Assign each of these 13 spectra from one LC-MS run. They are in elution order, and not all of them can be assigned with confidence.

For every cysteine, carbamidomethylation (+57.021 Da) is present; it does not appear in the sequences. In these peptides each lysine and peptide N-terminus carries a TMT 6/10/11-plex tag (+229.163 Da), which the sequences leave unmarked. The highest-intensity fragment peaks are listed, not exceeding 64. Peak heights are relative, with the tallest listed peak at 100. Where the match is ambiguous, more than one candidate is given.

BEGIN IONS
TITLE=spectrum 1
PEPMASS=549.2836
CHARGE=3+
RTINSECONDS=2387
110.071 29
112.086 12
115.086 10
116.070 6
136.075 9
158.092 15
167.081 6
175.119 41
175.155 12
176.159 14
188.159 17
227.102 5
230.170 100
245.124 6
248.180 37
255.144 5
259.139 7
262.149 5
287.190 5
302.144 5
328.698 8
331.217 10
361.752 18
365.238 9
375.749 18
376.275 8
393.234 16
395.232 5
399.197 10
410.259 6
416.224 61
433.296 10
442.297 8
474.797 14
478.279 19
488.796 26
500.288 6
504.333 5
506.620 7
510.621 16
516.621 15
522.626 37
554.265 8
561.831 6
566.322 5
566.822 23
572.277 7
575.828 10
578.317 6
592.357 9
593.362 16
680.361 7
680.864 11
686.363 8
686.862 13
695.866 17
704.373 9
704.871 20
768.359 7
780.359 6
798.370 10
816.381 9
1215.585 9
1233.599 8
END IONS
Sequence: YKPESS[+79.9663]PGSR (0.85); alternatively YKPES[+79.9663]SPGSR (0.15)
Modified residues: phosphorylation on S6
Share of listed intensity explained: 44%
Identified fragments under the best match:
230.17  intact tag
416.22  y4
175.12  y1
488.80  b4^2
566.82  b6-H3PO4^2
375.75  b2^2
393.23  b1
516.62  parent-H3PO4^3
158.09  y1-NH3
112.09  immonium R-NH3
798.37  y8-H3PO4
399.20  y4-NH3
136.08  immonium Y
365.24  a1
572.28  y6-H3PO4
245.12  y2-NH3
578.32  y9-H3PO4^2
262.15  y2
302.14  y3-NH3

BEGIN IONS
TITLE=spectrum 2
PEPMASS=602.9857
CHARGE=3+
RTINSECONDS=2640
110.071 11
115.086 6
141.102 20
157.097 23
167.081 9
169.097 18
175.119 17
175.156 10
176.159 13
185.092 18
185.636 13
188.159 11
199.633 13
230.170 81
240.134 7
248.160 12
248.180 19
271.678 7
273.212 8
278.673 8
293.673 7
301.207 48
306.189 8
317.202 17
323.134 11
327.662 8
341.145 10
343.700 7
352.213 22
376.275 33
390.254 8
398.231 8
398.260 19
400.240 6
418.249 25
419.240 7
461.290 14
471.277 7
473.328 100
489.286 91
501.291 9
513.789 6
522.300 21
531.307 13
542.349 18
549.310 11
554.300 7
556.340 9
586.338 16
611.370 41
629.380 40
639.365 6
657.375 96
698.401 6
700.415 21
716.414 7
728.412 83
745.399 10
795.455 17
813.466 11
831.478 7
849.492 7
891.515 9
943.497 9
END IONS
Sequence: STAPAAPAPSSS[+79.9663]PK (0.98)
Modified residues: phosphorylation on S12
Share of listed intensity explained: 62%
Taxon: Homo sapiens
Identified fragments:
473.33  y2
657.38  b5
489.29  b3
728.41  b6
230.17  intact tag
629.38  y4-H3PO4
376.28  y1
418.25  b2
157.10  internal PS-CO
700.42  a6
141.10  internal AP-CO
185.09  internal PS
542.35  y3-H3PO4
169.10  internal AP
317.20  b1
586.34  b4
461.29  a3
813.47  y6-H3PO4
167.08  internal PS-H2O
390.25  a2
271.68  y3-H3PO4^2
471.28  b3-H2O
716.41  y5-H3PO4
240.13  internal APA
639.37  b5-H2O
400.24  b2-H2O

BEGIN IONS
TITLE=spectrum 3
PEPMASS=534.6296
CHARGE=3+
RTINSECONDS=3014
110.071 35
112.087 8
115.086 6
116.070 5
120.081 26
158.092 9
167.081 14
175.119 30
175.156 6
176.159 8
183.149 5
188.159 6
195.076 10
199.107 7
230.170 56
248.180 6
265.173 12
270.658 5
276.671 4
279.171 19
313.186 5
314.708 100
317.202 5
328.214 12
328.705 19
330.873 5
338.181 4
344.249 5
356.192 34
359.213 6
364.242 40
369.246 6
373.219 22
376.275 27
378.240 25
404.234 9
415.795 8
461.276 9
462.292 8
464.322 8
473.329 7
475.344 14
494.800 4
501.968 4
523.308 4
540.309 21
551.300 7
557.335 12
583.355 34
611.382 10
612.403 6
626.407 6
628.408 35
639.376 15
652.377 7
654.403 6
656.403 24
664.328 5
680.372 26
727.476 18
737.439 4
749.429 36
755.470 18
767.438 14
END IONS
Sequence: RGNVVPS[+79.9663]PLPTR (0.99)
Modified residues: phosphorylation on S7
Share of listed intensity explained: 48%
Taxon: Homo sapiens
Identified fragments:
230.17  intact tag
749.43  y7-H3PO4
628.41  a4
356.19  y3-NH3
583.36  y5
175.12  y1
378.24  b5^2
656.40  b4
373.22  y3
540.31  b3-NH3
279.17  b3^2
328.71  b4^2
755.47  b5
727.48  a5
639.38  b4-NH3
557.34  b3
461.28  b7-H3PO4^2
158.09  y1-NH3
112.09  immonium R-NH3
652.38  y6-H3PO4
270.66  b3-NH3^2
313.19  internal NVV
501.97  parent-H3PO4^3

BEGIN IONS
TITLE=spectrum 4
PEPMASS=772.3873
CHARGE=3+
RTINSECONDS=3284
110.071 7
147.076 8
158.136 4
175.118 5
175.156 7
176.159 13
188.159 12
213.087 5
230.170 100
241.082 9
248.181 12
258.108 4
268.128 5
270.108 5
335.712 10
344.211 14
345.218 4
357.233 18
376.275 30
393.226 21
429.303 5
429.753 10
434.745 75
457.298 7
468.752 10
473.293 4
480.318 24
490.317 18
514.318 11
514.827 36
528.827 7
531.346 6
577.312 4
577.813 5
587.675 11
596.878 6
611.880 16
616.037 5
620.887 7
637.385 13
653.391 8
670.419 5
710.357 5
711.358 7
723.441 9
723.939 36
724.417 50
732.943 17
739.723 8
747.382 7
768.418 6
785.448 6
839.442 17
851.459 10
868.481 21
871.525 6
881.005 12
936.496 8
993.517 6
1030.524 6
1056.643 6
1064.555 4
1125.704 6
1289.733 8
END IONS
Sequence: NIGRDT[+79.9663]PTSAGPNSFNK via the M+1 peak (0.90)
Modified residues: phosphorylation on T6
Share of listed intensity explained: 49%
Taxon: Homo sapiens
Identified fragments:
230.17  intact tag
434.75  b6-H3PO4^2
724.42  y4
376.28  y1
393.23  b5^2
868.48  b6-H3PO4
490.32  y2
344.21  b1
637.39  y3
514.32  b3
335.71  b4^2
653.39  b4-NH3
457.30  b2
768.42  b5-NH3
785.45  b5
429.30  a2
670.42  b4
577.81  b9-H3PO4^2 M+1
577.31  b9-H3PO4^2
473.29  y2-NH3

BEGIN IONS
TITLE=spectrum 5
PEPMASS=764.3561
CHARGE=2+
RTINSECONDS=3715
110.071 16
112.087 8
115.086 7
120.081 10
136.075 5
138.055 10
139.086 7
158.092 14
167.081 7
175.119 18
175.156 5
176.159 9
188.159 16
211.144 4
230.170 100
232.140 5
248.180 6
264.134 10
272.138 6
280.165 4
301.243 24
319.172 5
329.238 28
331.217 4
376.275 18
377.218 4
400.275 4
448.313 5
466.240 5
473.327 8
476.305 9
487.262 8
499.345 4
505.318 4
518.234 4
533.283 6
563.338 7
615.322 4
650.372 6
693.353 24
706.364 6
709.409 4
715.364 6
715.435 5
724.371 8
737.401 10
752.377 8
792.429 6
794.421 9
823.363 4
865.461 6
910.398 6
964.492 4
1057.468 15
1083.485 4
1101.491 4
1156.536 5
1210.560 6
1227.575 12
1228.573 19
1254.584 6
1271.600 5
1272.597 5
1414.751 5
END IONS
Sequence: VFSSSGTS[+79.9663]FSGR (0.75); alternatively VFSSSGT[+79.9663]SFSGR (0.25)
Taxon: Homo sapiens
Identified fragments under the best match:
230.17  intact tag
329.24  b1
301.24  a1
175.12  y1
158.09  y1-NH3
737.40  b5
120.08  immonium F
476.31  b2
794.42  b6
112.09  immonium R-NH3
563.34  b3
715.36  parent-H3PO4^2
650.37  b4
319.17  y3
466.24  y4
448.31  a2
232.14  y2
709.41  a5
964.49  b8-H3PO4
1101.49  y11-H3PO4

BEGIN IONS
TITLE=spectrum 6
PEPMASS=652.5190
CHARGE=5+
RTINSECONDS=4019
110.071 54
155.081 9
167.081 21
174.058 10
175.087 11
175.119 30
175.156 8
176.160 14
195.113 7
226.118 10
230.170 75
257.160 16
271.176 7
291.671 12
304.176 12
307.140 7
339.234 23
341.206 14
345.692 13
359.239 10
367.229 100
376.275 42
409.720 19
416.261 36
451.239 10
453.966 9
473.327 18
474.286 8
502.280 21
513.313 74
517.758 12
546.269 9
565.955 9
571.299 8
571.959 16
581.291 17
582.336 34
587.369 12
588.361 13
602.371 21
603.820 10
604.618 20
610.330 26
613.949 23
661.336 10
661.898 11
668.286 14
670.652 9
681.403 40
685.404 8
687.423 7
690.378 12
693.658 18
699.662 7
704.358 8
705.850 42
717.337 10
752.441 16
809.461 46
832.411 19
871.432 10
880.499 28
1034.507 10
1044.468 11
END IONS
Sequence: HPPEQT[+79.9663]NGVHTPPHVASALAGAVS[+79.9663]PGALR via the M+1 peak (0.30); alternatively HPPEQTNGVHT[+79.9663]PPHVASALAGAVS[+79.9663]PGALR via the M+1 peak (0.20)
Identified fragments under the best match:
367.23  b1
230.17  intact tag
513.31  y5
110.07  immonium H
809.46  y9-H3PO4
681.40  y7-H3PO4
416.26  y4
582.34  y6-H3PO4
175.12  y1
880.50  y10-H3PO4
339.23  a1
502.28  internal PPHVA
832.41  y8-H2O
409.72  b5^2
257.16  y5^2
752.44  y8-H3PO4
341.21  y7-H3PO4^2
345.69  b4^2
690.38  b4
291.67  y6-H3PO4^2
359.24  y3
226.12  internal PGA
451.24  b6-H3PO4^2
155.08  internal PG
195.11  internal PP
271.18  y2-NH3

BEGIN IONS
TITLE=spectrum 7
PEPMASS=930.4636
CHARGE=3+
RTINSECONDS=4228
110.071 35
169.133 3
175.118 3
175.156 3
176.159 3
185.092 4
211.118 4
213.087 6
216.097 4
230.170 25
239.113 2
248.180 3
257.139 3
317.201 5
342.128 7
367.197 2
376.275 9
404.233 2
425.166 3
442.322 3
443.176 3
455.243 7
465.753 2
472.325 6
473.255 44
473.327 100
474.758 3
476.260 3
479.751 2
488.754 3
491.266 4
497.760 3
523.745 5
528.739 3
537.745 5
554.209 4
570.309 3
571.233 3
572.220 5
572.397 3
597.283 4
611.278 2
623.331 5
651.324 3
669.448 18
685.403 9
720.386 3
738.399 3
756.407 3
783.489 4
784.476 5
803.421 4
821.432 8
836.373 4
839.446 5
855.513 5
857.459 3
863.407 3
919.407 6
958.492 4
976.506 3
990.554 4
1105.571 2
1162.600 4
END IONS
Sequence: SSS[+79.9663]PPATHFPDETEITNPVPK (0.95)
Modified residues: phosphorylation on S3
Share of listed intensity explained: 72%
Taxon: Homo sapiens
Identified fragments:
473.33  y2
473.26  b3-H3PO4
110.07  immonium H
230.17  intact tag
669.45  y4
376.28  y1
342.13  internal PDE
213.09  internal PD
919.41  b7-H2O
317.20  b1
572.22  internal PDETE
839.45  b7-H3PO4
537.75  b8^2
836.37  b6
783.49  y5
211.12  internal TH-CO
216.10  internal TN
185.09  internal PD-CO
572.40  y3
528.74  b8-H2O^2
571.23  b3
443.18  internal PDET
488.75  b8-H3PO4^2
738.40  b6-H3PO4
570.31  b4-H3PO4
976.51  b8-H3PO4
651.32  internal PPATHF
404.23  b2
611.28  b9^2
367.20  internal PPAT
239.11  internal TH

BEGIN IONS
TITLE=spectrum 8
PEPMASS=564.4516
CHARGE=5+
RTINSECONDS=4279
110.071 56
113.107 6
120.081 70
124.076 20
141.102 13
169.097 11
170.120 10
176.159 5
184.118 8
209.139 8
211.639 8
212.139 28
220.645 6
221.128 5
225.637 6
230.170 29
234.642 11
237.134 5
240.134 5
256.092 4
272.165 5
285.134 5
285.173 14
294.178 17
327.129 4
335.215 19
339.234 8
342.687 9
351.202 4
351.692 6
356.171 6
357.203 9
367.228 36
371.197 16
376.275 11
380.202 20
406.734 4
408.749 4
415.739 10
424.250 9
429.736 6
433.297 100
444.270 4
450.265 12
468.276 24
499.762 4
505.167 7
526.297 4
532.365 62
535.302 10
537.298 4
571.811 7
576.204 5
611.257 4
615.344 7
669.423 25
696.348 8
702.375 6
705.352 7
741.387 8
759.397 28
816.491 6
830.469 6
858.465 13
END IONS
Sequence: HTFSGVAS[+79.9663]VESS[+79.9663]S[+79.9663]GEAFHVGK (0.45); alternatively HTFSGVAS[+79.9663]VES[+79.9663]SS[+79.9663]GEAFHVGK (0.35); alternatively HTFSGVAS[+79.9663]VES[+79.9663]S[+79.9663]SGEAFHVGK (0.10); alternatively HTFSGVASVES[+79.9663]S[+79.9663]S[+79.9663]GEAFHVGK (0.05)
Taxon: Bos taurus
Identified fragments under the best match:
433.30  y2
120.08  immonium F
532.37  y3
110.07  immonium H
367.23  b1
230.17  intact tag
759.40  b5
669.42  y4
468.28  b2
380.20  b5^2
335.22  y4^2
371.20  b5-H2O^2
858.47  b6
450.27  b2-H2O
234.64  b2^2
376.28  y1
342.69  b4-H2O^2
339.23  a1
209.14  internal HV-CO
184.12  b1^2
741.39  b5-H2O
571.81  y9-H3PO4^2
615.34  b3
816.49  y5
429.74  b6^2
830.47  a6
351.69  b4^2
702.38  b4
225.64  b2-H2O^2
356.17  internal AFH
285.13  internal FH
237.13  internal HV
499.76  b8-H3PO4^2
537.30  y8^2
408.75  y5^2
444.27  y6^2

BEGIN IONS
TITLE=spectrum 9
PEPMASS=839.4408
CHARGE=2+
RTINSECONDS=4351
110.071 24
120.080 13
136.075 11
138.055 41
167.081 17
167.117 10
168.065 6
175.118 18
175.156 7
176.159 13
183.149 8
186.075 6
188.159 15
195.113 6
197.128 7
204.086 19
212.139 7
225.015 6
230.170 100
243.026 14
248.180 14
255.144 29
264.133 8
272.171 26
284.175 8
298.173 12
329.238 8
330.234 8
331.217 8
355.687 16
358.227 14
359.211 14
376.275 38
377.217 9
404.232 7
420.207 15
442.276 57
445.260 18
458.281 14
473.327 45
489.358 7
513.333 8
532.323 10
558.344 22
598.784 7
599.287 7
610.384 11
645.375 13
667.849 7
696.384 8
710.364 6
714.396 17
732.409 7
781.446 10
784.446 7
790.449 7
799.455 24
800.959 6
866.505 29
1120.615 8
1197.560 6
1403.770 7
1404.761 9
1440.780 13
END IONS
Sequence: QSISS[+79.9663]PVLDAVPR (0.98)
Modified residues: phosphorylation on S5
Share of listed intensity explained: 37%
Taxon: Homo sapiens
Identified fragments:
230.17  intact tag
442.28  y4
255.14  y2-NH3
866.51  y8
272.17  y2
558.34  b3
175.12  y1
445.26  b2
714.40  b5-H3PO4
358.23  b1
645.38  b4
330.23  a1
790.45  parent-H3PO4^2

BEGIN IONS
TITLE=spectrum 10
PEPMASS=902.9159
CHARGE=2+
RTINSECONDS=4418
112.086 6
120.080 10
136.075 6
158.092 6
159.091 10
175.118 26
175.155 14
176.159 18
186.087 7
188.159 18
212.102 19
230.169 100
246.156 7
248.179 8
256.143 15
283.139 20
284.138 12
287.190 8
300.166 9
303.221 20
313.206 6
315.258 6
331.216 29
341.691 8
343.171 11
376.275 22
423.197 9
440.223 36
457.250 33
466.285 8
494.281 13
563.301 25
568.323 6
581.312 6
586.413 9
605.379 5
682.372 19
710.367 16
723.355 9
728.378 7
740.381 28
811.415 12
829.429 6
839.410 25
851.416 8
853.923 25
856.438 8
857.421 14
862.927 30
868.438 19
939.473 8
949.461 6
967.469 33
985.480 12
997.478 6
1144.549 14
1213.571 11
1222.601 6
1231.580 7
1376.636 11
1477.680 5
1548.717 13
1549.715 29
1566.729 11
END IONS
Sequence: TYS[+79.9663]FEQPWPNAR (0.99)
Modified residues: phosphorylation on S3
Share of listed intensity explained: 64%
Taxon: Homo sapiens
Identified fragments:
230.17  intact tag
440.22  y4-NH3
457.25  y4
967.47  b6-H3PO4
331.22  b1
740.38  y6
175.12  y1
839.41  b5-H3PO4
853.92  parent-H3PO4^2
563.30  b3-H3PO4
283.14  internal PNA
303.22  a1
212.10  internal PN
868.44  y7
710.37  b4-H3PO4
256.14  internal PW-CO
1144.55  y9
494.28  b2
284.14  internal PW
1213.57  y10-H3PO4
343.17  y3-NH3
1376.64  y11-H3PO4
159.09  immonium W
120.08  immonium F
723.36  y6-NH3
466.29  a2
851.42  y7-NH3
186.09  internal NA
246.16  y2
112.09  immonium R-NH3
158.09  y1-NH3
997.48  y8
136.08  immonium Y

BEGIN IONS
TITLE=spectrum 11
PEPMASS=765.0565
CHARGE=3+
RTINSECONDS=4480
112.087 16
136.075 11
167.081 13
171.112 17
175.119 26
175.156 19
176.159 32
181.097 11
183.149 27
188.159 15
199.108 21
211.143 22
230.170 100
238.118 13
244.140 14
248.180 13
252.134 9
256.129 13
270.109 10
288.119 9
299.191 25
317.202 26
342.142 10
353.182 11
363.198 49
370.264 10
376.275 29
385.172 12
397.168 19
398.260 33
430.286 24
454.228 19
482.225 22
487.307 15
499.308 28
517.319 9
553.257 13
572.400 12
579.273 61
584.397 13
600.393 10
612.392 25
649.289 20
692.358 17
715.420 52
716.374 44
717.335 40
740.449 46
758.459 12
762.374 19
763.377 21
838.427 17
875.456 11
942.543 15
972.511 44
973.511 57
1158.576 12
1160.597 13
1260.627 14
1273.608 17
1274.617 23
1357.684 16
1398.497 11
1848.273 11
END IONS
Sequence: S[+79.9663]VTIQPPTGEPLLGNDSTR via the M+2 peak (0.95)
Modified residues: phosphorylation on S1
Share of listed intensity explained: 50%
Taxon: Homo sapiens
Identified fragments:
230.17  intact tag
579.27  b3-H2O
973.51  y9 M+1
363.20  y3
740.45  b5-H3PO4
972.51  y9
398.26  b2-H3PO4
499.31  b3-H3PO4
175.12  y1
612.39  b4-H3PO4
482.23  internal PPTGE
763.38  y7 M+1
649.29  y6
397.17  b1
762.37  y7
692.36  b4-H2O
838.43  b5
112.09  immonium R-NH3
238.12  internal PTG-H2O
256.13  internal PTG
1158.58  y11
385.17  internal PTGE
875.46  y8
353.18  internal PPTG
270.11  internal TGE-H2O
288.12  internal TGE

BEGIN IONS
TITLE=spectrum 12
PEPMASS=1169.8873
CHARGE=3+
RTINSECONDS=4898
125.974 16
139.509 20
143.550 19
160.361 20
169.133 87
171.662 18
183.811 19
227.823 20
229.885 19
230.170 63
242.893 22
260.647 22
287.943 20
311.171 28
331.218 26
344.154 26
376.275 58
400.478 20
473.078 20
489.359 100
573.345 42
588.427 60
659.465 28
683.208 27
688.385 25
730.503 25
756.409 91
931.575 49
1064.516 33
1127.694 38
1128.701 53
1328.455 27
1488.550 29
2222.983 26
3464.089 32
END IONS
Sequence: TLENS[+79.9663]PISS[+79.9663]CDTSDTEGPVPVNSAAVLK via the M+1 peak (0.25); alternatively TLENS[+79.9663]PISSCDTS[+79.9663]DTEGPVPVNSAAVLK via the M+1 peak (0.20); alternatively TLENS[+79.9663]PIS[+79.9663]SCDTSDTEGPVPVNSAAVLK via the M+1 peak (0.20); alternatively TLENS[+79.9663]PISSCDT[+79.9663]SDTEGPVPVNSAAVLK via the M+1 peak (0.15)
Identified fragments under the best match:
489.36  y2
756.41  b5-H3PO4
230.17  intact tag
588.43  y3
376.28  y1
1128.70  y9 M+1
931.58  y7
573.35  b3
1127.69  y9
1064.52  b7
659.47  y4
311.17  internal PVN
344.15  internal NSAA
331.22  b1
730.50  y5

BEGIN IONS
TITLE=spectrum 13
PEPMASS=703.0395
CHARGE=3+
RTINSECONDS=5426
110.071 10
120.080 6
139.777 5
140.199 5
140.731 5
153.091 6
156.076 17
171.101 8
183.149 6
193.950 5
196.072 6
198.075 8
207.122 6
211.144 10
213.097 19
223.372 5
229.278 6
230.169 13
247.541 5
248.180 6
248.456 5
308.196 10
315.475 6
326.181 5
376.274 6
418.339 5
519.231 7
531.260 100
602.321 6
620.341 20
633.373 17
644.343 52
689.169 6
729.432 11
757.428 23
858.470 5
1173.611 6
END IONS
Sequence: EGDIIPPLTGAT[+79.9663]PPLIGH (0.75); alternatively EGDIIPPLT[+79.9663]GATPPLIGH (0.15)
Taxon: Homo sapiens
Identified fragments under the best match:
531.26  b3
644.34  b4
757.43  b5
213.10  y2
156.08  y1
633.37  y6
230.17  intact tag
729.43  a5
211.14  internal IP
110.07  immonium H
308.20  internal IPP
183.15  internal IP-CO
326.18  y3

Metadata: Source organism: Homo sapiens. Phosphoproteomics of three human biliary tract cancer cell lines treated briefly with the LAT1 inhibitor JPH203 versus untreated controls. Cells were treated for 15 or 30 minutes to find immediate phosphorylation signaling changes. Conditions of this sample: material: biliary tract cancer cells; strain: KKU-100; time: 30 min; extract: Fe(III)-IMAC phosphopeptide enrichment. Enzyme used for proteolysis: trypsin. Instrument used: Q Exactive.